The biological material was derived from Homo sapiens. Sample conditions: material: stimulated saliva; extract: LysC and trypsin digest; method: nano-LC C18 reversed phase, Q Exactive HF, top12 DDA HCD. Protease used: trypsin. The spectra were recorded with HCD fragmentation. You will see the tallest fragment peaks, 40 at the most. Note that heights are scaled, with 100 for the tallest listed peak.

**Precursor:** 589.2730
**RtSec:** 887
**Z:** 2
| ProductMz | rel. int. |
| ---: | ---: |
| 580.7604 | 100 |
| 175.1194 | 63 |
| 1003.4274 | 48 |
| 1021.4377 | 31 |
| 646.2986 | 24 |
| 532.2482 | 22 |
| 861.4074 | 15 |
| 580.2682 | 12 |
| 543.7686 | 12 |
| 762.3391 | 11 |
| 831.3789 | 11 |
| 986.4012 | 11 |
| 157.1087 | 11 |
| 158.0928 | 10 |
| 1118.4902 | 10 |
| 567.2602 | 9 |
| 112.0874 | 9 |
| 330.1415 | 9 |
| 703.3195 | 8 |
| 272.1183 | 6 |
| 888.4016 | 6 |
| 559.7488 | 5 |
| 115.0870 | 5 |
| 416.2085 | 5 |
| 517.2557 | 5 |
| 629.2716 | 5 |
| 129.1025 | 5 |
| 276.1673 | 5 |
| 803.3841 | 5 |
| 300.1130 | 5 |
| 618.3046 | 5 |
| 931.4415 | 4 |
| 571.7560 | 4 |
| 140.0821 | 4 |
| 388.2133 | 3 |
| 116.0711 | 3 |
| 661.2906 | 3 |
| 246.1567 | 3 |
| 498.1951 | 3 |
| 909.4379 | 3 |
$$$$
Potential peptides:
- RC(+57.02)VTEGQGDR [99%]
PTMs: carbamidomethylation on C2; Chemical formula: C44H76N18O18S; Explained intensity: 84%; Source protein: Cornulin (CRNN, Q9UBG3); Residues: 424-433; Species: Homo sapiens; Order taken from the database: none
Peaks accounted for: 112.0874 R-NH3 immonium | 157.1087 y1-H2O | 158.0928 y1-NH3 | 175.1194 y1 | 300.1130 b2-NH3 | 330.1415 y3-NH3 | 388.2133 a3 | 416.2085 b3 | 517.2557 b4 | 532.2482 y5 | 580.2682 parent-H2O²⁺ | 580.7604 parent-NH3²⁺ | 618.3046 a5 | 629.2716 b5-NH3 | 646.2986 b5 | 661.2906 y6 | 703.3195 b6 | 762.3391 y7 | 803.3841 a7 | 831.3789 b7 | 861.4074 y8 | 888.4016 b8 | 986.4012 b9-NH3 | 1003.4274 b9 | 1021.4377 y9